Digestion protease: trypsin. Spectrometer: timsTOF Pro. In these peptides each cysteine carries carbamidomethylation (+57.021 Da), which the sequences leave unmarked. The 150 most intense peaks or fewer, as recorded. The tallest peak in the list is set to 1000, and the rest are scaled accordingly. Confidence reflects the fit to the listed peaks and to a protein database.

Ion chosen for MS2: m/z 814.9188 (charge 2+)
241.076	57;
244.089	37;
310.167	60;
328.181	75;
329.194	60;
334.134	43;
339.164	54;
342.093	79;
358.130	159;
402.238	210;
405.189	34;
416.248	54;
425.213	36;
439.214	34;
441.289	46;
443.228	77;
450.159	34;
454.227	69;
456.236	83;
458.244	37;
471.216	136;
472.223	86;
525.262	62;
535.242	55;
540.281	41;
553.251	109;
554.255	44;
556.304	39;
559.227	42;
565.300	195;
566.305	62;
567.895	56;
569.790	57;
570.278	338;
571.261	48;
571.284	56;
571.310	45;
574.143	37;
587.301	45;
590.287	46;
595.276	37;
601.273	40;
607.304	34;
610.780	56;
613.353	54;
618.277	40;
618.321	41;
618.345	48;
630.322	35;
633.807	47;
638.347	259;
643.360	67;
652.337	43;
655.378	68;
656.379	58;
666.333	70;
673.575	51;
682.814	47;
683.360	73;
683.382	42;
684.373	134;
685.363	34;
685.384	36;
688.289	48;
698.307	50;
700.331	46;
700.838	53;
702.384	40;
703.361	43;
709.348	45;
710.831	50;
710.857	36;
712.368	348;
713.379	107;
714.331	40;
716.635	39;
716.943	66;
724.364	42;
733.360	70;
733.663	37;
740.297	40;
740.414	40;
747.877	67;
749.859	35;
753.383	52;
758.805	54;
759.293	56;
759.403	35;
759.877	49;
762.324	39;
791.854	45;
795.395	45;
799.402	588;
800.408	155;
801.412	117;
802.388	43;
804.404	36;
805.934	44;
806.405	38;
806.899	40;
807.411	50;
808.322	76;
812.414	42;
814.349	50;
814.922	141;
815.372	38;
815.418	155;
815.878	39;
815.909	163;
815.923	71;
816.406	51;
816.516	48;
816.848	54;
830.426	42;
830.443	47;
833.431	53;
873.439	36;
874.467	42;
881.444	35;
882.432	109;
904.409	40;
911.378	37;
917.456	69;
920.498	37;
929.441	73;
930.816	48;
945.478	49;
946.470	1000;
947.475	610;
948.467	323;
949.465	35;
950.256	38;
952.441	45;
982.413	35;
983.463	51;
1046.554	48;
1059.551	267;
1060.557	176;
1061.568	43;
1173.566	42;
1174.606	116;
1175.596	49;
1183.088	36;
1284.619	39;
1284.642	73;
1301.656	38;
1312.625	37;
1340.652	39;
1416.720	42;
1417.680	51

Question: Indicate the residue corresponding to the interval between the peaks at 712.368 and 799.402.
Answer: Here the gap is 87.034, a match for serine (S) with its residue mass of 87.032.

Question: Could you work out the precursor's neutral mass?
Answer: The expression (m/z − 1.00728) × 2 evaluates to 1627.823 Da.

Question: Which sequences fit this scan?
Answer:
1. LVDQNIFSFYLNR: 0.99

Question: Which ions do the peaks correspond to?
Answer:
  244.089 DQ internal
  310.167 b(3)-H2O
  328.181 b(3)
  358.130 DQN internal
  402.238 y(3)
  439.214 b(4)-NH3
  456.236 b(4)
  471.216 DQNI internal
  472.223 DQNI internal+i
  553.251 b(5)-NH3
  554.255 b(5)-NH3+i
  565.300 y(4)
  566.305 y(4)+i
  570.278 b(5)
  571.284 b(5)+i
  587.301 y(9)²⁺
  666.333 b(6)-NH3
  683.382 b(6)
  700.331 y(11)-NH3²⁺
  700.838 y(11)-NH3²⁺+i
  712.368 y(5)
  749.859 y(12)-NH3²⁺
  799.402 y(6)
  800.408 y(6)+i
  801.412 y(6)+2i
  805.934 precursor-H2O²⁺
  806.405 precursor-NH3²⁺
  812.414 b(7)-H2O
  830.443 b(7)
  917.456 b(8)
  929.441 y(7)-NH3
  946.470 y(7)
  947.475 y(7)+i
  1059.551 y(8)
  1060.557 y(8)+i
  1061.568 y(8)+2i
  1284.642 y(10)-NH3
  1301.656 y(10)
  1340.652 b(11)